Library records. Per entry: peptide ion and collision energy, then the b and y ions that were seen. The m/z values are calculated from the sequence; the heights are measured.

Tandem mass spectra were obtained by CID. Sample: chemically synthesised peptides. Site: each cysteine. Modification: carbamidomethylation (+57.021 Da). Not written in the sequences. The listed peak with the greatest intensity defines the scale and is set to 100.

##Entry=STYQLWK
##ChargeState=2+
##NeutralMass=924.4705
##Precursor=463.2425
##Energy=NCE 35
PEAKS
147.11 (rel. int. 5) (y1)
189.09 (rel. int. 23) (b2)
333.19 (rel. int. 23) (y2)
352.15 (rel. int. 1) (b3)
369.20 (rel. int. 13) (y5²⁺)
419.73 (rel. int. 3) (y6²⁺)
446.28 (rel. int. 9) (y3)
480.21 (rel. int. 3) (b4)
574.33 (rel. int. 12) (y4)
593.29 (rel. int. 11) (b5)
737.40 (rel. int. 100) (y5)
779.37 (rel. int. 18) (b6)
838.45 (rel. int. 2) (y6)
END

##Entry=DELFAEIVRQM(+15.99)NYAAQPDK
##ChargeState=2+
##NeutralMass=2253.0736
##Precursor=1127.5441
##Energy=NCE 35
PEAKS
358.16 (rel. int. 5) (b3)
359.19 (rel. int. 67) (y3)
487.25 (rel. int. 8) (y4)
505.23 (rel. int. 4) (b4)
527.24 (rel. int. 1) (y9²⁺)
537.28 (rel. int. 1) (b9²⁺)
558.29 (rel. int. 25) (y5)
576.27 (rel. int. 4) (b5)
591.27 (rel. int. 1) (y10²⁺)
601.31 (rel. int. 2) (b10²⁺)
629.33 (rel. int. 25) (y6)
669.32 (rel. int. 3) (y11²⁺)
705.31 (rel. int. 13) (b6)
718.85 (rel. int. 2) (y12²⁺)
731.85 (rel. int. 3) (b12²⁺)
775.39 (rel. int. 13) (y13²⁺)
792.39 (rel. int. 14) (y7)
813.39 (rel. int. 19) (b13²⁺)
818.39 (rel. int. 11) (b7)
839.91 (rel. int. 11) (y14²⁺)
848.90 (rel. int. 7) (b14²⁺)
875.43 (rel. int. 11) (y15²⁺)
884.42 (rel. int. 8) (b15²⁺)
906.43 (rel. int. 17) (y8)
917.46 (rel. int. 18) (b8)
948.45 (rel. int. 14) (b16²⁺)
948.97 (rel. int. 14) (y16²⁺)
996.98 (rel. int. 7) (b17²⁺)
1005.51 (rel. int. 37) (y17²⁺)
1053.47 (rel. int. 17) (y9)
1054.49 (rel. int. 10) (b18²⁺)
1070.03 (rel. int. 86) (y18²⁺)
1073.56 (rel. int. 38) (b9)
1181.53 (rel. int. 7) (y10)
1201.62 (rel. int. 16) (b10)
1337.63 (rel. int. 18) (y11)
1348.66 (rel. int. 15) (b11)
1436.70 (rel. int. 11) (y12)
1462.70 (rel. int. 12) (b12)
1549.78 (rel. int. 5) (y13)
1625.76 (rel. int. 19) (b13)
1678.82 (rel. int. 4) (y14)
1696.80 (rel. int. 22) (b14)
1749.86 (rel. int. 4) (y15)
1767.84 (rel. int. 31) (b15)
1895.90 (rel. int. 91) (b16)
1896.93 (rel. int. 100) (y16)
1992.95 (rel. int. 1) (b17)
END

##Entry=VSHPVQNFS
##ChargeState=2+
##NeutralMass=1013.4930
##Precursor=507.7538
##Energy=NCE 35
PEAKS
187.11 (rel. int. 1) (b2)
253.12 (rel. int. 4) (y2)
324.17 (rel. int. 3) (b3)
367.16 (rel. int. 3) (y3)
381.70 (rel. int. 3) (b7²⁺)
414.70 (rel. int. 1) (y7²⁺)
421.22 (rel. int. 1) (b4)
455.23 (rel. int. 100) (b8²⁺)
458.22 (rel. int. 1) (y8²⁺)
495.22 (rel. int. 3) (y4)
520.29 (rel. int. 4) (b5)
594.29 (rel. int. 1) (y5)
648.35 (rel. int. 9) (b6)
691.34 (rel. int. 4) (y6)
762.39 (rel. int. 13) (b7)
828.40 (rel. int. 1) (y7)
909.46 (rel. int. 4) (b8)
915.43 (rel. int. 1) (y8)
END

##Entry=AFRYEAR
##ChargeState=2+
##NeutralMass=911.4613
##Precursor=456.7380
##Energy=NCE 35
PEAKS
175.12 (rel. int. 36) (y1)
219.11 (rel. int. 5) (b2)
246.16 (rel. int. 82) (y2)
269.63 (rel. int. 2) (y4²⁺)
269.64 (rel. int. 2) (b4²⁺)
334.16 (rel. int. 2) (b5²⁺)
347.69 (rel. int. 7) (y5²⁺)
369.68 (rel. int. 5) (b6²⁺)
375.20 (rel. int. 27) (y3)
375.21 (rel. int. 27) (b3)
421.22 (rel. int. 16) (y6²⁺)
538.26 (rel. int. 60) (y4)
538.28 (rel. int. 60) (b4)
667.32 (rel. int. 100) (b5)
694.36 (rel. int. 4) (y5)
738.36 (rel. int. 48) (b6)
END

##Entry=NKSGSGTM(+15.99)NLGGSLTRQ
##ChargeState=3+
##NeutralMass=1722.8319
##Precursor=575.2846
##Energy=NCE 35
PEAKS
194.10 (rel. int. 1) (b4²⁺)
237.62 (rel. int. 1) (b5²⁺)
243.15 (rel. int. 2) (b2)
259.16 (rel. int. 1) (y4²⁺)
266.13 (rel. int. 1) (b6²⁺)
302.67 (rel. int. 1) (y5²⁺)
303.18 (rel. int. 4) (y2)
316.65 (rel. int. 1) (b7²⁺)
330.18 (rel. int. 1) (b3)
331.19 (rel. int. 1) (y6²⁺)
359.70 (rel. int. 2) (y7²⁺)
387.20 (rel. int. 1) (b4)
390.17 (rel. int. 1) (b8²⁺)
404.23 (rel. int. 24) (y3)
416.24 (rel. int. 3) (y8²⁺)
447.19 (rel. int. 8) (b9²⁺)
473.26 (rel. int. 3) (y9²⁺)
474.23 (rel. int. 2) (b5)
503.73 (rel. int. 56) (b10²⁺)
517.31 (rel. int. 14) (y4)
531.25 (rel. int. 1) (b6)
532.25 (rel. int. 13) (b11²⁺)
546.78 (rel. int. 4) (y10²⁺)
560.76 (rel. int. 6) (b12²⁺)
597.30 (rel. int. 1) (y11²⁺)
604.27 (rel. int. 16) (b13²⁺)
604.34 (rel. int. 16) (y5)
625.81 (rel. int. 2) (y12²⁺)
632.30 (rel. int. 2) (b7)
660.81 (rel. int. 6) (b14²⁺)
661.36 (rel. int. 28) (y6)
669.33 (rel. int. 1) (y13²⁺)
697.84 (rel. int. 2) (y14²⁺)
711.34 (rel. int. 6) (b15²⁺)
718.38 (rel. int. 100) (y7)
741.35 (rel. int. 10) (y15²⁺)
779.34 (rel. int. 3) (b8)
789.39 (rel. int. 50) (b16²⁺)
805.40 (rel. int. 1) (y16²⁺)
831.47 (rel. int. 3) (y8)
893.38 (rel. int. 4) (b9)
945.51 (rel. int. 2) (y9)
1006.46 (rel. int. 1) (b10)
1063.48 (rel. int. 1) (b11)
1092.55 (rel. int. 1) (y10)
1120.51 (rel. int. 1) (b12)
1193.59 (rel. int. 1) (y11)
1207.54 (rel. int. 1) (b13)
1320.62 (rel. int. 1) (b14)
1337.65 (rel. int. 1) (y13)
END

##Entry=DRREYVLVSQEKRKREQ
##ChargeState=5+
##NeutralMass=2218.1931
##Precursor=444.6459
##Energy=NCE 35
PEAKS
143.42 (rel. int. 1) (b3³⁺)
147.08 (rel. int. 1) (y1)
187.44 (rel. int. 1) (y4³⁺)
214.62 (rel. int. 1) (b3²⁺)
239.48 (rel. int. 1) (y5³⁺)
272.14 (rel. int. 1) (b2)
276.12 (rel. int. 1) (y2)
279.14 (rel. int. 3) (b4²⁺)
280.66 (rel. int. 1) (y4²⁺)
282.18 (rel. int. 6) (y6³⁺)
311.50 (rel. int. 1) (b7³⁺)
325.19 (rel. int. 1) (y7³⁺)
344.53 (rel. int. 1) (b8³⁺)
358.71 (rel. int. 2) (y5²⁺)
360.67 (rel. int. 4) (b5²⁺)
367.88 (rel. int. 1) (y8³⁺)
373.54 (rel. int. 4) (b9³⁺)
396.89 (rel. int. 16) (y9³⁺)
410.21 (rel. int. 37) (b6²⁺)
422.76 (rel. int. 7) (y6²⁺)
428.24 (rel. int. 1) (b3)
429.91 (rel. int. 4) (y10³⁺)
432.22 (rel. int. 3) (y3)
459.24 (rel. int. 2) (b11³⁺)
466.75 (rel. int. 100) (b7²⁺)
487.28 (rel. int. 13) (y7²⁺)
500.63 (rel. int. 1) (y12³⁺)
501.94 (rel. int. 3) (b12³⁺)
516.29 (rel. int. 18) (b8²⁺)
551.31 (rel. int. 19) (y8²⁺)
553.97 (rel. int. 1) (b13³⁺)
554.98 (rel. int. 1) (y13³⁺)
557.28 (rel. int. 1) (b4)
559.80 (rel. int. 6) (b9²⁺)
560.32 (rel. int. 7) (y4)
594.83 (rel. int. 35) (y9²⁺)
598.00 (rel. int. 1) (y14³⁺)
623.83 (rel. int. 2) (b10²⁺)
644.36 (rel. int. 5) (y10²⁺)
648.70 (rel. int. 1) (b15³⁺)
688.35 (rel. int. 7) (b11²⁺)
700.90 (rel. int. 3) (y11²⁺)
702.06 (rel. int. 1) (y16³⁺)
716.42 (rel. int. 1) (y5)
720.34 (rel. int. 1) (b5)
750.44 (rel. int. 1) (y12²⁺)
752.40 (rel. int. 1) (b12²⁺)
819.41 (rel. int. 1) (b6)
844.51 (rel. int. 1) (y6)
896.49 (rel. int. 1) (y14²⁺)
932.49 (rel. int. 1) (b7)
972.55 (rel. int. 1) (b15²⁺)
973.55 (rel. int. 1) (y7)
974.54 (rel. int. 1) (y15²⁺)
1031.56 (rel. int. 1) (b8)
END

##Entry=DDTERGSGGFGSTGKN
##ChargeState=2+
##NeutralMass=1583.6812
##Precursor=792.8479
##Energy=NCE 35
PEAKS
231.06 (rel. int. 1) (b2)
261.16 (rel. int. 2) (y2)
318.18 (rel. int. 3) (y3)
332.11 (rel. int. 1) (b3)
384.19 (rel. int. 1) (y8²⁺)
409.67 (rel. int. 1) (b8²⁺)
419.22 (rel. int. 3) (y4)
438.18 (rel. int. 1) (b9²⁺)
456.21 (rel. int. 1) (y10²⁺)
461.15 (rel. int. 2) (b4)
506.26 (rel. int. 3) (y5)
562.78 (rel. int. 10) (y12²⁺)
563.28 (rel. int. 12) (y6)
583.74 (rel. int. 2) (b12²⁺)
617.25 (rel. int. 11) (b5)
634.26 (rel. int. 2) (b13²⁺)
662.77 (rel. int. 6) (b14²⁺)
674.27 (rel. int. 6) (b6)
677.82 (rel. int. 93) (y14²⁺)
710.35 (rel. int. 8) (y7)
726.82 (rel. int. 91) (b15²⁺)
735.33 (rel. int. 100) (y15²⁺)
761.31 (rel. int. 31) (b7)
818.33 (rel. int. 6) (b8)
824.39 (rel. int. 6) (y9)
875.35 (rel. int. 10) (b9)
911.42 (rel. int. 1) (y10)
968.44 (rel. int. 7) (y11)
1022.42 (rel. int. 28) (b10)
1079.44 (rel. int. 22) (b11)
1124.54 (rel. int. 4) (y12)
1166.47 (rel. int. 20) (b12)
1253.59 (rel. int. 1) (y13)
1267.52 (rel. int. 26) (b13)
1324.54 (rel. int. 26) (b14)
1354.63 (rel. int. 1) (y14)
1452.64 (rel. int. 3) (b15)
END